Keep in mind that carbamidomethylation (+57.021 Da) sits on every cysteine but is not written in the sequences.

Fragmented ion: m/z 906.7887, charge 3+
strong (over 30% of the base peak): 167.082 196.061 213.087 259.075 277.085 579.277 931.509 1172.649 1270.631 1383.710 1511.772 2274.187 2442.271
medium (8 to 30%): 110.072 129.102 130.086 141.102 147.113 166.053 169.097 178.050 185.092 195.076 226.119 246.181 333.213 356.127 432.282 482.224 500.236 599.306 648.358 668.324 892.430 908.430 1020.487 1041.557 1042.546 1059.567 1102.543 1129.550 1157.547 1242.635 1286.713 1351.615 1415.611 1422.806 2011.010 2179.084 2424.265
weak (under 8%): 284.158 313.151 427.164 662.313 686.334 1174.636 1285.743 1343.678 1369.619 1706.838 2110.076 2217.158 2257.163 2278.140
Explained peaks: 931.51 -> y_9 | 2442.27 -> y_23 | 259.08 -> b_2-H2O | 277.09 -> b_2 | 1172.65 -> y_11 | 213.09 -> b_2-CH4SO | 2274.19 -> y_21 | 167.08 -> int(PS-H2O) | 185.09 -> int(PS) | 1042.55 -> y_10-NH3 | 110.07 -> Imm-H | 333.21 -> y_3 | 147.11 -> y_1 | 648.36 -> y_6 | 432.28 -> y_4 | 141.10 -> int(PA-CO) | 129.10 -> y_1-H2O | 169.10 -> int(PA) | 2424.27 -> y_23-H2O | 500.24 -> int(PSVSE) | 130.09 -> y_1-NH3 | 1059.57 -> y_10 | 1415.61 -> b_13-H2O | 246.18 -> y_2 | 599.31 -> int(PSVSEV) | 1041.56 -> y_10-H2O | 356.13 -> b_3-H2O | 226.12 -> int(QP) | 1422.81 -> y_13 | 1285.74 -> y_12 | 2257.16 -> y_21-NH3 | 427.16 -> b_4-H2O | 313.15 -> int(QPS) | 2217.16 -> y_20 | 1369.62 -> b_13-CH4SO
Putative peptide: EM(ox)PAGSSINHQQHIIQPSVSEVSVK
Confidence: 99%
Modified residues: oxidation on M2 | Monoisotopic mass: 2717.3443 Da | Precursor error: -0.0 ppm | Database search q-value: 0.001 | Observed mass: 2717.344 Da

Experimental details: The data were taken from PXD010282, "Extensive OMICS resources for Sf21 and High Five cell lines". The study covers Spodoptera frugiperda and Trichoplusia ni. Conditions of this sample: strain: Sf21; material: cells; extract: tryptic peptides, high pH reversed-phase prefractionated; method: MaxQuant Andromeda peak list, HCD FTMS. Cleavage enzyme: trypsin. Fragment peaks have been charge-reduced to 1+ wherever their charge could be determined.